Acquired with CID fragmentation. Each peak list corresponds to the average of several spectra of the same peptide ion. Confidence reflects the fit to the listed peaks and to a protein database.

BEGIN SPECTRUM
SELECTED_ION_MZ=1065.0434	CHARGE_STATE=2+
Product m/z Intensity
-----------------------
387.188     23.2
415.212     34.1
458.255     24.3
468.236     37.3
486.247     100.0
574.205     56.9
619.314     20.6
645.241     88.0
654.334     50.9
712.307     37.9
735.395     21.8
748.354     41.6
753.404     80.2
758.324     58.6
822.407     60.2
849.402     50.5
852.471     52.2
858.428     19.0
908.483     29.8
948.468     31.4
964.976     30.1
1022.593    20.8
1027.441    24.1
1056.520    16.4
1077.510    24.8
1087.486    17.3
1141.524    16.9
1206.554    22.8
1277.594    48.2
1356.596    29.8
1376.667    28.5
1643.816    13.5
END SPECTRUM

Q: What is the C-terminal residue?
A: K = lysine.

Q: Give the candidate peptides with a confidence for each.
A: TVVDAPAVVAEEVTENMLGGK
Reliability: almost certain

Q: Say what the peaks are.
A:
415.212  b(4)
458.255  a(5)
468.236  b(5)-H2O
486.247  b(5)
619.314  y(6)
654.334  b(7)
735.395  b(8)-H2O
748.354  y(7)
753.404  b(8)
822.407  y(16)^2
849.402  y(8)
852.471  b(9)
948.468  y(9)
964.976  y(19)^2
1056.520  p-NH3^2
1077.510  y(10)
1206.554  y(11)
1277.594  y(12)
1376.667  y(13)
1643.816  y(16)

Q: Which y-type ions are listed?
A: y6, y7, y8, y9, y10, y11, y12, y13, y16 and y19.